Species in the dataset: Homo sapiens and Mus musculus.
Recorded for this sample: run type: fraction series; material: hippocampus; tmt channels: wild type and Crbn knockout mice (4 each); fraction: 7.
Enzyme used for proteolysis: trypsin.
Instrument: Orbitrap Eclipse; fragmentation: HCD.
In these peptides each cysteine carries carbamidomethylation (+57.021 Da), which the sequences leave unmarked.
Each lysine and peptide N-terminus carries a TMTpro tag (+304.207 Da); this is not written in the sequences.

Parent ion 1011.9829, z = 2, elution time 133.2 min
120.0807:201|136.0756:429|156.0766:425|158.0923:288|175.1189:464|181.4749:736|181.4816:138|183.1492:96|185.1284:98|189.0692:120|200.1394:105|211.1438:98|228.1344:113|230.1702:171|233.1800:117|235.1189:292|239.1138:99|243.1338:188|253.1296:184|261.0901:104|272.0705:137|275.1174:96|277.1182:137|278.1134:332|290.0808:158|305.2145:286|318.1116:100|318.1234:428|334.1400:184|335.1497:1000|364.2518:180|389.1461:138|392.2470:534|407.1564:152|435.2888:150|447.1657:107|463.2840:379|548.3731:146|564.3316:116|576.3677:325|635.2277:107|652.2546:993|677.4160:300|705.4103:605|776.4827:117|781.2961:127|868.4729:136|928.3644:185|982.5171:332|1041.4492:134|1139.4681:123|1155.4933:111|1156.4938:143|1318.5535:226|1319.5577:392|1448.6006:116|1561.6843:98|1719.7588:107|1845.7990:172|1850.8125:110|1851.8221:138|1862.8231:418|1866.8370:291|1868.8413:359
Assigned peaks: y1 +R 175.1189; y2 +C 335.1497; y5 +GME 652.2546; y6 +E 781.2961; y7 +F 928.3644; y8 +I 1041.4492; y9 +N 1155.4933; y10 +Y 1318.5535; b1 +S 392.2470; b2 +A 463.2840; b3 +L 576.3677; b4 +E 705.4103; b5 +Y 868.4729; b6 +N 982.5171; y1-NH3 158.0923; y2-NH3 318.1234; y3-NH3 447.1657; y5-NH3 635.2277; a1 364.2518; a2 435.2888; a3 548.3731; a4 677.4160; internal AL 185.1284; internal GM 189.0692; internal NI-CO 200.1394; internal NI 228.1344; internal LE 243.1338; internal ME 261.0901; internal EC-H2O 272.0705; internal FE 277.1182; internal YN 278.1134; internal EC 290.0808; internal EGM 318.1116; internal FEG 334.1400; internal EYN-H2O 389.1461; internal EYN 407.1564; imm F 120.0807; imm Y 136.0756; whole tag 305.2145; y9 M+1 1156.4938
Suggested sequence: SALEYNIFEGMECR
Confidence: confident, 99%
Modifications: only the fixed ones
Chemical formula: C81[13C]7H136N20[15N]2O28S2
Mass error: +0.1 ppm
Share of listed intensity explained: 67%
Backbone bonds with an ion: 11 of 13
Protein's organism: Mus musculus
Termini: one end was not made by the enzyme
Stretches of unproven order: G10-E12